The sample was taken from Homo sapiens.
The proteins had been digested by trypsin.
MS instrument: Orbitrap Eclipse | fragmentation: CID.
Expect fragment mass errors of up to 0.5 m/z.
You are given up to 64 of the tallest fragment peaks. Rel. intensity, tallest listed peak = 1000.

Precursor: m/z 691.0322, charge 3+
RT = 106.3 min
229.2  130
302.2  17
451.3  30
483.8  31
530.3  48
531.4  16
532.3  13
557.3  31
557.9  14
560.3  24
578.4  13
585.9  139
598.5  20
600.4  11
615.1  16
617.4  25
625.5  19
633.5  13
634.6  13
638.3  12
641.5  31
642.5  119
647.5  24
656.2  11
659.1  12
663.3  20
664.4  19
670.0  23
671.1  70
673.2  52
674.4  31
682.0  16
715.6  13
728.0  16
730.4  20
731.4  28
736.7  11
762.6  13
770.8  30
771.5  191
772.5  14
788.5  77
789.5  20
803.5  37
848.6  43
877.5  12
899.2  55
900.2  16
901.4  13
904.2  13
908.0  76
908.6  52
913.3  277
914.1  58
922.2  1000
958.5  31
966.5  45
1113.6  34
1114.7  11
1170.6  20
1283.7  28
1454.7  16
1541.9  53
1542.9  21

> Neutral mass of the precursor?
Take the m/z, subtract 1.00728, multiply what remains by 3, and you get 2070.075 Da.

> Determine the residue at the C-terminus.
L/I, that is, leucine or isoleucine.

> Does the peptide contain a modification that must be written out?
Yep: a TMTpro tag on the N-terminus.

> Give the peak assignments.
229.2 = y2; 530.3 = y5; 617.4 = y6; 731.4 = y7; 788.5 = y8; 958.5 = y10; 674.4 = b4; 803.5 = b5; 966.5 = b6; 483.8 = b6++; 1113.6 = b7; 1170.6 = b8; 585.9 = b8++; 1283.7 = b9; 642.5 = b9++; 671.1 = b10++; 1541.9 = b12; 771.5 = b12++; 848.6 = b14++; 922.2 = b15++; 913.3 = b15-H2O++; 531.4 = y5 13C; 789.5 = y8 13C; 1114.7 = b7 13C; 1542.9 = b12 13C

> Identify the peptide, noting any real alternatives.
(+304.21)-VGNVEYFGLGNSPGFPL
Match probability: 0.99

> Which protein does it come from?
Sodium/potassium-transporting ATPase subunit beta-1 (ATP1B1, P05026), residues 224 to 240.

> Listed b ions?
b4, b5, b6, b7, b8, b9, b10, b12, b14 and b15.